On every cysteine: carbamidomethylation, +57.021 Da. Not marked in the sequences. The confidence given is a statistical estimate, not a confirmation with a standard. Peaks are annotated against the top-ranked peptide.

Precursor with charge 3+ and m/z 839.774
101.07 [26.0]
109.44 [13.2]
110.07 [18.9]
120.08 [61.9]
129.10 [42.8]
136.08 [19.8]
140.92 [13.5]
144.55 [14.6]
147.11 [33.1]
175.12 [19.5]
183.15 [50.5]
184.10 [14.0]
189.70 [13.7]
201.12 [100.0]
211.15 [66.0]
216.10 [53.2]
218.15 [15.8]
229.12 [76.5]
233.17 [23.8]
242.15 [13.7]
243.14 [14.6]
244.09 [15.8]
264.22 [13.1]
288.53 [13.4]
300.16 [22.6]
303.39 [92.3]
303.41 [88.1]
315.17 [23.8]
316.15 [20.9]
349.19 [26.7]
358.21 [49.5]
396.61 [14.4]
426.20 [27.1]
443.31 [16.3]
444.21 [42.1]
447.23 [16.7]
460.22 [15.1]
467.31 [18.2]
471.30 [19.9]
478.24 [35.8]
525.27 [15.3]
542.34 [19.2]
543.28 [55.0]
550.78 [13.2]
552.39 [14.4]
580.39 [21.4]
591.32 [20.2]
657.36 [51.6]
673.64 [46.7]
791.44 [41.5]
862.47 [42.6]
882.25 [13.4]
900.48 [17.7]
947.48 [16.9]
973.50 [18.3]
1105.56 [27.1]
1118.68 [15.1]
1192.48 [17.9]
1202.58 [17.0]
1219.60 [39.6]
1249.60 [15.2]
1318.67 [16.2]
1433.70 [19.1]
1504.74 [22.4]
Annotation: a2 = 201.12 | b2 = 229.12 | internal-PI = 211.15 | F immonium = 120.08 | b5 = 543.28 | internal-SQ = 216.10 | internal-PIFIAD = 657.36 | internal-PI-CO = 183.15 | internal-PIF = 358.21 | y1-H2O = 129.10 | y8 = 862.47 | b4 = 444.21 | y7 = 791.44 | y11 = 1219.60 | y4 = 478.24 | y1 = 147.11 | y10 = 1105.56 | b4-H2O = 426.20 | y3 = 349.19 | Q immonium = 101.07 | internal-SQV = 315.17 | internal-IAD = 300.16 | y14 = 1504.74 | b3 = 316.15 | y5 = 591.32 | internal-PIFI = 471.30 | internal-PIFIA = 542.34 | y13 = 1433.70 | y9-NH3 = 973.50 | b8 = 900.48 | y11-NH3 = 1202.58 | internal-FIAD = 447.23 | y12 = 1318.67 | y2 = 218.15 | internal-DQ = 244.09 | b5-H2O = 525.27 | y4-H2O = 460.22 | internal-LE = 243.14
Putative peptide: DLSQVPIFIADVNDQASLLEMAK
Estimated probability: 0.99
Modified residues: none
Molecular formula: C111H181N27O37S
Theoretical neutral mass: 2516.2832 Da
Matched intensity: 68%
From protein: AT14148p (Sccpdh1, Q9VN86)
Protein positions: 58-80
Taxon: Drosophila melanogaster
Residues the ladder does not order: D1-L2, P6-F8, D14-Q15, S17-L18

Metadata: The biological source of the sample is Drosophila melanogaster. The digesting enzyme was trypsin. For these spectra the fragmentation method was HCD.